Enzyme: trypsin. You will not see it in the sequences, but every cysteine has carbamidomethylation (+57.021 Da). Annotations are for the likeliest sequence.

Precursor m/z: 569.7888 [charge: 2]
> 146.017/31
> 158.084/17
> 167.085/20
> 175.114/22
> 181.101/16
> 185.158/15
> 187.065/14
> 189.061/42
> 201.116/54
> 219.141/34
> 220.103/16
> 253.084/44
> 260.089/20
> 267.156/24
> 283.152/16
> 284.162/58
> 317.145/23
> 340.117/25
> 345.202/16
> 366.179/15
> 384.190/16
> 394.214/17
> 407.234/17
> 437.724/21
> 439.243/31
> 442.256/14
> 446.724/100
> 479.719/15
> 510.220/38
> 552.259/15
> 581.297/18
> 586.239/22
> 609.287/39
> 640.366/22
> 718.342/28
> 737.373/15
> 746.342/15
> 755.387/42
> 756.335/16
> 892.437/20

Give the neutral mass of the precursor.
1137.563 Da, which is the difference m/z − 1.00728 multiplied by 2.

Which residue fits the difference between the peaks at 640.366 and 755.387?
It works out to 115.021, which fits aspartate (D) (residue mass 115.027).

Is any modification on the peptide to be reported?
No, none.

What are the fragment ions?
- y2, 284.16
- y6, 640.37
- y7, 755.39
- y8, 892.44
- y8++, 446.72
- b3, 384.19
- b5, 586.24
- b7, 756.34
- y7-H2O, 737.37
- y8-H2O++, 437.72
- b3-H2O, 366.18
- a2, 219.14
- int HDS, 340.12
- int IGVH, 407.23

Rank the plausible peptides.
FVHDSIGVHK
Estimated confidence: firm, 99%
Lower-ranked matches: none close

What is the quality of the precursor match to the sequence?
Computed m/z 569.8038, giving -26.4 ppm error.

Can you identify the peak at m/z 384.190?
What appears at m/z 384.190 is b3, namely the first 3 residues (FVH), charge 1+.